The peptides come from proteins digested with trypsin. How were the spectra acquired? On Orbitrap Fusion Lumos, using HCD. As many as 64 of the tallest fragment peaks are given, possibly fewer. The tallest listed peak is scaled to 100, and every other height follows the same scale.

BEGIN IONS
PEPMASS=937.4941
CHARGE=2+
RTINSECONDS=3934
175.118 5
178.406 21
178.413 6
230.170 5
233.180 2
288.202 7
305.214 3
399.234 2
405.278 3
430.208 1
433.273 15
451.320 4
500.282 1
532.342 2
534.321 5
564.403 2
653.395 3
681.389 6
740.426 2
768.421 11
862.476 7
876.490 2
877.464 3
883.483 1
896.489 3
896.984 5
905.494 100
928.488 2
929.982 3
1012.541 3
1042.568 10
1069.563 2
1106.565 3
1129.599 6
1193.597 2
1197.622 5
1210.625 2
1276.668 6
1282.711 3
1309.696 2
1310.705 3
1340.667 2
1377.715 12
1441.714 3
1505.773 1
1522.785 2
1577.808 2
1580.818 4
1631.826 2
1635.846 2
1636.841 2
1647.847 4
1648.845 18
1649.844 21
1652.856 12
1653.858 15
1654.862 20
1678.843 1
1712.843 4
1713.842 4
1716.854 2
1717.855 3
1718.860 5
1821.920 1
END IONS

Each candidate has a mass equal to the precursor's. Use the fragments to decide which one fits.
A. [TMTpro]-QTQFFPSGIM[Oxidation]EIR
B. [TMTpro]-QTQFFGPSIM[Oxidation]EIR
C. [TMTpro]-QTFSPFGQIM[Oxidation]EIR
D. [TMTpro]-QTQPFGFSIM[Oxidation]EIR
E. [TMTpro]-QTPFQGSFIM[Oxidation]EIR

Result: C, [TMTpro]-QTFSPFGQIM[Oxidation]EIR. Totals of matched b and y ions: 8 for A, 8 for B, 14 for C, 8 for D and 8 for E.

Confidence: 99%
Assignments: 175.118 is y1; 288.202 is y2; 305.214 is cleaved tag; 399.234 is y3-H2O; 405.278 is a1; 433.273 is b1; 500.282 is y4-CH4SO; 534.321 is b2; 653.395 is a3; 681.389 is b3; 740.426 is a4; 768.421 is b4; 905.494 is prec-CH4SO(2+); 928.488 is prec-H2O(2+); 1012.541 is b6; 1042.568 is y9-CH4SO; 1069.563 is b7; 1106.565 is y9; 1129.599 is y10-CH4SO; 1193.597 is y10; 1197.622 is b8; 1276.668 is y11-CH4SO; 1282.711 is a9; 1310.705 is b9; 1340.667 is y11; 1377.715 is y12-CH4SO; 1441.714 is y12; 1522.785 is b11-CH4SO